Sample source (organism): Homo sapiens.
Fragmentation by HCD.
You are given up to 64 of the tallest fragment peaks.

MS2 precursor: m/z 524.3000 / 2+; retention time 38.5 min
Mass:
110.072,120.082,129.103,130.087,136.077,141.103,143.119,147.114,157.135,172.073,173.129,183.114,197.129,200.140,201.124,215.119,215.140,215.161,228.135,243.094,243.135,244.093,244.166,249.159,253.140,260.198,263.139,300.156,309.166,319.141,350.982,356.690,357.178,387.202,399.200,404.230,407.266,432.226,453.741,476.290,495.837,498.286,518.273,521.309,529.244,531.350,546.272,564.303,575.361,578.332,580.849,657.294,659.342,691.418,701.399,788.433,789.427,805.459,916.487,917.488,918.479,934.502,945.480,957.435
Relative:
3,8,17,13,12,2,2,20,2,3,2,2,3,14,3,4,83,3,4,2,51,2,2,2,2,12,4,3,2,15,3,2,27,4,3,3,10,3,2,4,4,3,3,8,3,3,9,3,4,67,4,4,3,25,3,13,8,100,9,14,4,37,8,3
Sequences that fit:
1. LENIGNFIK (90%)
Mods: none
Chemical formula: C48H78N12O14
Calculated monoisotopic mass: 1046.5760 Da
Mass error: +9.0 ppm
Share of listed intensity explained: 78%
Backbone bonds with an ion: 8 of 8
Order not shown by the fragments: none
Fragment annotation: {"imm(F)": 120.082, "y1-H2O": 129.103, "y1-NH3": 130.087, "y1": 147.114, "internal-GN": 172.073, "internal-NI-CO": 200.140, "a2": 215.140, "internal-NI": 228.135, "b2": 243.135, "internal-EN": 244.093, "y2": 260.198, "internal-GNF": 319.141, "b3": 357.178, "internal-NIGN": 399.200, "y3": 407.266, "internal-IGNF": 432.226, "y4": 521.309, "y5": 578.332, "y6": 691.418, "y7-NH3": 788.433, "y7": 805.459, "y8-H2O": 916.487, "y8": 934.502}